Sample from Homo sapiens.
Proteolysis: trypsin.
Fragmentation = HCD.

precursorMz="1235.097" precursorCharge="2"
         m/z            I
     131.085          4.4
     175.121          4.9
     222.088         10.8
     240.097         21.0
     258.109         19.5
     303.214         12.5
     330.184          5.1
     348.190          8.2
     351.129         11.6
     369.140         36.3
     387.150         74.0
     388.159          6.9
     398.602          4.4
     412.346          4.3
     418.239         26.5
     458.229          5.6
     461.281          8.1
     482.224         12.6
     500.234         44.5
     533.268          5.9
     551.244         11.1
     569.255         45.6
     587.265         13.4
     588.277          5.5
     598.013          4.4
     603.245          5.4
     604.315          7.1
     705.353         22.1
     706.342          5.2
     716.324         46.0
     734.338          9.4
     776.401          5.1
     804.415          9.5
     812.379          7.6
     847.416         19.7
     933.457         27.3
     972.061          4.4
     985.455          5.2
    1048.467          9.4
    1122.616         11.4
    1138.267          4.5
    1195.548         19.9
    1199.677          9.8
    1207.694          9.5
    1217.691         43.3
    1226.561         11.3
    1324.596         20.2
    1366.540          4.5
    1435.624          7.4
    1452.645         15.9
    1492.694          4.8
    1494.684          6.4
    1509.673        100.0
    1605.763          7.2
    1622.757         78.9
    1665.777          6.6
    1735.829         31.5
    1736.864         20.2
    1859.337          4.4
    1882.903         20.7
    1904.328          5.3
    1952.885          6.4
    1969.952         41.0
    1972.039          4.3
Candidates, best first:
1. [+42.0106]-NTEISFILGQEFDEVTADDRK | very strong
Theoretical neutral mass: 2468.1707 Da | Bonds covered: 17 of 20 | Protein's organism: Homo sapiens
Assigned peaks: y2 = 303.214 | y3 = 418.239 | y4 = 533.268 | y5 = 604.315 | y6 = 705.353 | y7 = 804.415 | y8 = 933.457 | y10 = 1195.548 | y11 = 1324.596 | y12 = 1452.645 | y13 = 1509.673 | y14 = 1622.757 | y15 = 1735.829 | y16 = 1882.903 | y17 = 1969.952 | b2 = 258.109 | b3 = 387.150 | b4 = 500.234 | b5 = 587.265 | b6 = 734.338 | b7 = 847.416 | b14 = 1665.777 | y12-NH3 = 1435.624 | y14-NH3 = 1605.763 | y17-NH3 = 1952.885 | b2-H2O = 240.097 | b3-H2O = 369.140 | b4-H2O = 482.224 | b5-H2O = 569.255 | b6-H2O = 716.324 | a6 = 706.342 | precursor-NH3^2 = 1226.561 | internal ISF = 348.190